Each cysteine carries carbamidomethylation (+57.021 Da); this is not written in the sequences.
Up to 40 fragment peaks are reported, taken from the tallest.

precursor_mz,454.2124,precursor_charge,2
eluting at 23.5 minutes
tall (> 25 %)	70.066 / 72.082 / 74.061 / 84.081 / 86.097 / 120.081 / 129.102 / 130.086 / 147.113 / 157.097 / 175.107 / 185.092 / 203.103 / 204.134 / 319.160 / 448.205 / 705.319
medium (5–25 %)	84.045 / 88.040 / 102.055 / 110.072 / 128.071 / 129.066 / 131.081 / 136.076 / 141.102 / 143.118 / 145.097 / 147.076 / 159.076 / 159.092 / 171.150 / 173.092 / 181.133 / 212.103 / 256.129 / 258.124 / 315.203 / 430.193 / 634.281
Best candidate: TTAWEN[Deamidated]GK (0.99)
Mods: deamidation on N6 | Formula: C39H58N10O15 | Precursor error: +2.1 ppm | Protein: Putative ATP synthase subunit epsilon, mitochondrial (R05D3.6, P34539) | Species: Caenorhabditis elegans | Order taken from the database: none
Annotated peaks:
ion	m/z
a1	74.061
imm E-H2O	84.045
imm K-NH3	84.081
imm E	102.055
y1-H2O	129.102
y1-NH3	130.086
int TA-CO	145.097
y1	147.113
imm W	159.092
int TA	173.092
a2	175.107
b2-H2O	185.092
b2	203.103
y2	204.134
b3-H2O	256.129
int AW	258.124
y3	319.160
y4-H2O	430.193
y4	448.205
y5	634.281
y6	705.319

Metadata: Organisms in this study: Caenorhabditis elegans and Homo sapiens. The protein sample was treated with trypsin for digestion. Data were collected with HCD fragmentation on Q Exactive HF.